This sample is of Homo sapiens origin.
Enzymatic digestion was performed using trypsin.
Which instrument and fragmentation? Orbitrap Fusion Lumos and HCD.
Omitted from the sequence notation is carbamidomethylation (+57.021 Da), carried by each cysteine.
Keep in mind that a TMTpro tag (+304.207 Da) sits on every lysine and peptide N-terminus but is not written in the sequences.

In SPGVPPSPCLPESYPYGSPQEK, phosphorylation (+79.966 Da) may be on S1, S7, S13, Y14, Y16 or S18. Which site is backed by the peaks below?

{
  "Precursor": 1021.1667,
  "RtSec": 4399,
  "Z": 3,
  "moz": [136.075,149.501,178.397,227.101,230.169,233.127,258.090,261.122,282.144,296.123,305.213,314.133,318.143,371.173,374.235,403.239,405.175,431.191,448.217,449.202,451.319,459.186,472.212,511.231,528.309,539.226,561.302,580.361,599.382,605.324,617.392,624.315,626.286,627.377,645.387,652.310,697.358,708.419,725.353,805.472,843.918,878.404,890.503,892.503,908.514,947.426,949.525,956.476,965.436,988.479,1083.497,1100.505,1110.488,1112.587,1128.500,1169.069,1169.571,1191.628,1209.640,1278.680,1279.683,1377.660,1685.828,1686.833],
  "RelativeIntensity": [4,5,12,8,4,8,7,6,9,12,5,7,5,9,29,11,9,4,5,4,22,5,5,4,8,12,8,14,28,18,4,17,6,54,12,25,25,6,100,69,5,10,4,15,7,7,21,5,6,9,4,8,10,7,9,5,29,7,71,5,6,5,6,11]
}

Site = S1; peptide = S(ph)PGVPPSPCLPESYPYGSPQEK. A modification at S1 accounts for b1 at 472.212, b3 at 626.286 and b4 at 725.353, whereas one at S7 does not. b3 at 626.286, b4 at 725.353 and y12 at 1685.828 will fit S1 but will not fit S13. S1, not Y14, is consistent with b3 at 626.286, b4 at 725.353 and y12 at 1685.828.

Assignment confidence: 99%
Peak annotations: Imm-Y 136.075 | int. PE 227.101 | int. YP-CO 233.127 | int. PC 258.090 | int. YP 261.122 | int. PPS 282.144 | int. PES-H2O 296.123 | cleaved tag 305.213 | int. PES 314.133 | int. PYG 318.143 | int. PCL 371.173 | y4++ 403.239 | int. PYGS 405.175 | y1 451.319 | b1 472.212 | b3-H3PO4 528.309 | int. PPSPC 539.226 | y2 580.361 | y8++ 605.324 | b3 626.286 | b4-H3PO4 627.377 | int. PPSPCL 652.310 | a4 697.358 | y3 708.419 | b4 725.353 | y4 805.472 | y5 892.503 | b7-H3PO4 908.514 | y6 949.525 | b7-H2O 988.479 | y7 1112.587 | y18++ 1169.069 | y8-H2O 1191.628 | y8 1209.640 | b10-H3PO4 1278.680 | b10-H3PO4 13C 1279.683 | y12 1685.828 | y12 13C 1686.833